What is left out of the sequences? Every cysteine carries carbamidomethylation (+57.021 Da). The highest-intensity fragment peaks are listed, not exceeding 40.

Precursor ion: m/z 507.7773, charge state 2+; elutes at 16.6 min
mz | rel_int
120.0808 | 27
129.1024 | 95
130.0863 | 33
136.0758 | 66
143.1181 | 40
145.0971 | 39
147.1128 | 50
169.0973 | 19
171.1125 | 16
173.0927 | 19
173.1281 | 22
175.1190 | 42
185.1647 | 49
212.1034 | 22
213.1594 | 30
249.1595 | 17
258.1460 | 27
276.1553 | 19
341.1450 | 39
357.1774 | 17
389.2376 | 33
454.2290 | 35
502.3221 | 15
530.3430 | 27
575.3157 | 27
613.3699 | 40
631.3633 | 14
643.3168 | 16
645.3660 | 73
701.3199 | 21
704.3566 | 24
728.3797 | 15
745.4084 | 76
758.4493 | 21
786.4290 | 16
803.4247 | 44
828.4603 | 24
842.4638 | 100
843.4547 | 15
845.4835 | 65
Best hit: ATPNEILEK
Match probability: 0.99
Molecular formula: C44H75N11O16; Calculated monoisotopic mass: 1013.5393 Da; Precursor error: +0.7 ppm; Protein: Ceramide synthase 6 (LOC727350, A0A7M7MX52); Location: 80-88; Residues the ladder does not order: A1-T2
Assignments: 129.1024 is y1-H2O, 130.0863 is y1-NH3, 145.0971 is a2, 147.1128 is y1, 173.0927 is b2, 258.1460 is y2-H2O, 276.1553 is y2, 341.1450 is internal-PNE, 357.1774 is internal-NEI, 389.2376 is y3, 454.2290 is internal-PNEI, 502.3221 is y4, 631.3633 is y5, 728.3797 is y6-NH3, 745.4084 is y6, 842.4638 is y7

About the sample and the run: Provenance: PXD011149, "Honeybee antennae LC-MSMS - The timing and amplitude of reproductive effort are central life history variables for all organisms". Sample species: Apis mellifera. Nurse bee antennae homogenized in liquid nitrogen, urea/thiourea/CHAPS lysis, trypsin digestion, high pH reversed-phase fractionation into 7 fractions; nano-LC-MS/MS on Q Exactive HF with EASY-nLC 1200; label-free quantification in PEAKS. Digestion: trypsin.